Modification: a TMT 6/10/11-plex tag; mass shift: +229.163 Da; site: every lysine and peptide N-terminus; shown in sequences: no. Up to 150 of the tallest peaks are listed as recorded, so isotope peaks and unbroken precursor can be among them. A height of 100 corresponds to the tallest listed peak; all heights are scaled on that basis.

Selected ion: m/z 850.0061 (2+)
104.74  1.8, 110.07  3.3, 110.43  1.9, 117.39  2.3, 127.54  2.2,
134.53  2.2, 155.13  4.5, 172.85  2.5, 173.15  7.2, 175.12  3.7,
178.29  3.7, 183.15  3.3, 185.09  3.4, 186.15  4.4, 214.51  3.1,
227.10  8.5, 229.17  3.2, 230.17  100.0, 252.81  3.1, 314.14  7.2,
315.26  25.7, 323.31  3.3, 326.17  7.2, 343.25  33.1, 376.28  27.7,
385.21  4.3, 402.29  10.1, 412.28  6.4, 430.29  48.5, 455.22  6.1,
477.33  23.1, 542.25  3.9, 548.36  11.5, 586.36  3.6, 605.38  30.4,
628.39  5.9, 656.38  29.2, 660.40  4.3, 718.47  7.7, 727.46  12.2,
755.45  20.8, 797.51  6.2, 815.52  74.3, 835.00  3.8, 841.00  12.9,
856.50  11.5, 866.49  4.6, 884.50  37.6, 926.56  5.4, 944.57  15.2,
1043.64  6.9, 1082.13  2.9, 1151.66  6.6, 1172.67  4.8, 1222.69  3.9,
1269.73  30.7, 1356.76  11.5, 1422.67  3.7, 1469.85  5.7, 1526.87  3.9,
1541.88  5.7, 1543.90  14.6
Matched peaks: 185.09 -> internal SP, 227.10 -> internal PE, 230.17 -> intact tag, 314.14 -> internal SPE, 315.26 -> a1, 326.17 -> internal PEV, 343.25 -> b1, 376.28 -> y1, 402.29 -> a2, 412.28 -> b2-H2O, 430.29 -> b2, 455.22 -> internal PEVE, 477.33 -> y2, 548.36 -> y3, 605.38 -> y4, 628.39 -> a4, 656.38 -> b4, 718.47 -> y5, 727.46 -> a5, 755.45 -> b5, 797.51 -> y6-H2O, 815.52 -> y6, 841.00 -> p-H2O^2, 856.50 -> a6, 866.49 -> b6-H2O, 884.50 -> b6, 926.56 -> y7-H2O, 944.57 -> y7, 1043.64 -> y8, 1151.66 -> b9, 1172.67 -> y9, 1222.69 -> b10, 1269.73 -> y10, 1356.76 -> y11
Plausible peptides:
1) LSPEVEPLGATK (confidence 99%)
Mods: only the fixed ones
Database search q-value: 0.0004
Protein match: Testis expressed 264, ER-phagy receptor (TEX264, A0A8C0N0M3)
Location: 289-300
Order not fixed by the main ion series: none

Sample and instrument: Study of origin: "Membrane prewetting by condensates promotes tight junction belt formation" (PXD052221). The sample comes from Canis lupus familiaris. Experimental condition: strain: MDCK-II. Proteolysis: trypsin. What were the spectra measured on? Orbitrap Fusion Lumos.